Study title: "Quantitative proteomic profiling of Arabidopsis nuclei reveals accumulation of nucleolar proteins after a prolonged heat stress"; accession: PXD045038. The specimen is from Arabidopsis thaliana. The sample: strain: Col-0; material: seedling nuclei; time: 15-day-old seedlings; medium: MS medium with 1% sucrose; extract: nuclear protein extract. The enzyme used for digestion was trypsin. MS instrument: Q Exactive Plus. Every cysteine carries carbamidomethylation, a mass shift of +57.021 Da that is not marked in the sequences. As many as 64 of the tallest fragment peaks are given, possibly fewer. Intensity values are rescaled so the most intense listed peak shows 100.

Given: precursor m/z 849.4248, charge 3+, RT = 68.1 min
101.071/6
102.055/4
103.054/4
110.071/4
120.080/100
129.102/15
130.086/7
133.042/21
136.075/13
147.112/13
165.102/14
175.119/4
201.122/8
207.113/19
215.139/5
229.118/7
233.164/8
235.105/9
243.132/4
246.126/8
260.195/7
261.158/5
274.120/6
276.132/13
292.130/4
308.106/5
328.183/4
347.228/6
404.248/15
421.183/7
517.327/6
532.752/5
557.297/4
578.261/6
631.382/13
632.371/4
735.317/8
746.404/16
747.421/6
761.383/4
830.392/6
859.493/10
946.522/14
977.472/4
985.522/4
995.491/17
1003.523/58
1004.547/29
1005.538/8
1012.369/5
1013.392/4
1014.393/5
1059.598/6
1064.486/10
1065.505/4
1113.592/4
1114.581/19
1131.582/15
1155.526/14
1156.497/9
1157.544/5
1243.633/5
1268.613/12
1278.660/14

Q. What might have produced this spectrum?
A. SFGAKDEIFCLFQGSLDNLGSLK - near certain, 99%

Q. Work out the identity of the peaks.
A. 120.080 is immonium F, 1003.523 is y10+, 133.042 is immonium C(cam), 207.113 is a2+, 1114.581 is y11-NH3+, 995.491 is b9+, 746.404 is y7+, 129.102 is y1-H2O+, 404.248 is y4+, 1131.582 is y11+, 946.522 is y9+, 1278.660 is y12+, 1155.526 is b10+, 147.112 is y1+, 631.382 is y6+, 276.132 is internal-FQ, 1268.613 is b11+, 859.493 is y8+, 235.105 is b2+, 233.164 is internal-IF-CO, 201.122 is internal-SL, 735.317 is b7+, 229.118 is internal-LD, 130.086 is y1-NH3+, 260.195 is y2+, 578.261 is b10++, 101.071 is immonium Q, 517.327 is y5+, 830.392 is b8-H2O+, 347.228 is y3+, 274.120 is b3-H2O+, 308.106 is internal-FC, 261.158 is internal-IF, 215.139 is internal-EI-CO, 292.130 is b3+, 985.522 is y10-H2O+, 243.132 is internal-EI, 1113.592 is y11-H2O+, 977.472 is b9-H2O+, 557.297 is y11-H2O++, 102.055 is immonium E

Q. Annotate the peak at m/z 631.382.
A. What appears at m/z 631.382 is y6+, namely the last 6 residues (NLGSLK), charge 1+.

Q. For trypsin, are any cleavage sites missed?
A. n = 1; after K5.

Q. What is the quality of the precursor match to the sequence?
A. The mass error is +0.1 ppm, as the calculated m/z is 849.4247.